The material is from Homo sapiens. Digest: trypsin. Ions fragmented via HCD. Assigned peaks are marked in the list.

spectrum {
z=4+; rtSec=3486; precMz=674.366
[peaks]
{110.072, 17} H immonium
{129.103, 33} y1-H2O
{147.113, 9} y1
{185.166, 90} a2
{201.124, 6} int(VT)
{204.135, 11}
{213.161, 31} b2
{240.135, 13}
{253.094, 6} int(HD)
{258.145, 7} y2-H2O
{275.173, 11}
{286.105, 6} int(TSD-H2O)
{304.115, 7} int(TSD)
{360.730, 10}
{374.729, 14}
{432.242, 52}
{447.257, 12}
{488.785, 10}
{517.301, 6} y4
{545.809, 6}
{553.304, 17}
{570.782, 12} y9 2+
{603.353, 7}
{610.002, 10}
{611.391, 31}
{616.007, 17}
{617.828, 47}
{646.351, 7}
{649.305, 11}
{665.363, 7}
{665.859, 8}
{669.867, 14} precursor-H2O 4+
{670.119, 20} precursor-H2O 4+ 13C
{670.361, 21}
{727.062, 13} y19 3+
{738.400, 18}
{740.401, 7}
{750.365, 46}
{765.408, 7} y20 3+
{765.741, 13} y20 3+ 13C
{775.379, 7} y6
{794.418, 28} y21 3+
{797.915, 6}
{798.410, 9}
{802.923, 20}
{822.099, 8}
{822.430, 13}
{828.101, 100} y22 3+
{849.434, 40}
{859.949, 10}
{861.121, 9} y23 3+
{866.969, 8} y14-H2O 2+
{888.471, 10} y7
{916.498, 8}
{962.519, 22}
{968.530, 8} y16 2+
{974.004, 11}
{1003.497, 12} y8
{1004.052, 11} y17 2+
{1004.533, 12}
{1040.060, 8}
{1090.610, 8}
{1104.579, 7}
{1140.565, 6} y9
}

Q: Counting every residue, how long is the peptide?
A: 24 residues long.

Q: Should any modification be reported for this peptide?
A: No.

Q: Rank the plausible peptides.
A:
  LVTSDTAAGKIRDILHDLEEIQEK	99%

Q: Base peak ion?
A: m/z 828.101, ion y22 3+, the last 22 residues (TSDTAAGKIRDILHDLEEIQEK), charge 3+.